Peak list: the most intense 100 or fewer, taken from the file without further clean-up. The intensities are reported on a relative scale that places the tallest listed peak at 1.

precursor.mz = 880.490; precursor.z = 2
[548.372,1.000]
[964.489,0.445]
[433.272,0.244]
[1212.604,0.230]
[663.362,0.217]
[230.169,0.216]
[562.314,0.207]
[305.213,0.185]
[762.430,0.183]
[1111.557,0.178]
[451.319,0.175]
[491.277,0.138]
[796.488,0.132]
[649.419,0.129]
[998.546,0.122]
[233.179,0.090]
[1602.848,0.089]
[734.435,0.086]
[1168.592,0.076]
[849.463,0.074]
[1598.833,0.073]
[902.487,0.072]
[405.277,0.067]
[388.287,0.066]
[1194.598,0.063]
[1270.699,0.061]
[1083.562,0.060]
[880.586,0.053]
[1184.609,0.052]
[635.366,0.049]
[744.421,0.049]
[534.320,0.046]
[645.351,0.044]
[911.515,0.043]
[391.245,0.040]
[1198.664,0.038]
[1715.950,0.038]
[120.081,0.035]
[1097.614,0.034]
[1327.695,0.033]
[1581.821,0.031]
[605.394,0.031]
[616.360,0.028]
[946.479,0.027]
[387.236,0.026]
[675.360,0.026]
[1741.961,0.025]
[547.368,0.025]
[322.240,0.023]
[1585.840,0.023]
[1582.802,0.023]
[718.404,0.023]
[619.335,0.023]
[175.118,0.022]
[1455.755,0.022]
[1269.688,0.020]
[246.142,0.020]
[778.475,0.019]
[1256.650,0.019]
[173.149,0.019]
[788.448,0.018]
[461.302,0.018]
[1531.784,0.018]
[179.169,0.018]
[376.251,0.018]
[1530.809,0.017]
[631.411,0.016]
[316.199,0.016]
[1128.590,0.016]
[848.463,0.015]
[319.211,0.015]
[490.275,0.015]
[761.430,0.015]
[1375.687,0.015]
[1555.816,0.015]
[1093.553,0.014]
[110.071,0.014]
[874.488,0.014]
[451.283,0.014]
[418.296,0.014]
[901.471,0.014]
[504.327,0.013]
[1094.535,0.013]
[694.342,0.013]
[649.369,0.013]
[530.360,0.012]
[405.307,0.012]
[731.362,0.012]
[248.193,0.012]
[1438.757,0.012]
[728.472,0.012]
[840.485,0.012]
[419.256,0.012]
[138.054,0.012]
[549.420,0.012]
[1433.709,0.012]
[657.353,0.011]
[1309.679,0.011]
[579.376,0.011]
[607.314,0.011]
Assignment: (+304.21)-QETVSDFTPK(+304.21) - 99%
Chemical formula: C66[13C]14H128N14[15N]4O25
Share of listed intensity explained: 69%
Bonds covered: 9 of 9
Protein: Pre-mRNA-processing factor 40 homolog A (Prpf40a, Q9R1C7)
Location: 362-371
Measured neutral mass: 1758.965 Da
What each peak is: 120.08 -> imm. F, 305.21 -> tag ion, 405.28 -> a1, 433.27 -> b1, 451.32 -> y1, 530.36 -> y2-H2O, 534.32 -> a2, 548.37 -> y2, 562.31 -> b2, 631.41 -> y3-H2O, 635.37 -> a3, 645.35 -> b3-H2O, 649.42 -> y3, 663.36 -> b3, 734.44 -> a4, 744.42 -> b4-H2O, 762.43 -> b4, 778.48 -> y4-H2O, 796.49 -> y4, 849.46 -> b5, 911.52 -> y5, 946.48 -> b6-H2O, 964.49 -> b6, 998.55 -> y6, 1083.56 -> a7, 1093.55 -> b7-H2O, 1094.54 -> b7-NH3, 1097.61 -> y7, 1111.56 -> b7, 1184.61 -> a8, 1194.60 -> b8-H2O, 1198.66 -> y8, 1212.60 -> b8, 1327.70 -> y9

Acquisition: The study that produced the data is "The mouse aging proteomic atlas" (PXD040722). The biological material was derived from Mus musculus. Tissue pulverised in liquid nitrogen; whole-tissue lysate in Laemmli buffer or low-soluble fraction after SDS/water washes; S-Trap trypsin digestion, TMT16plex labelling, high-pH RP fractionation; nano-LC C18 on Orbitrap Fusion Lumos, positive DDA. The proteins had been digested by trypsin. The mass spectrometer used for acquisition was Orbitrap Fusion Lumos.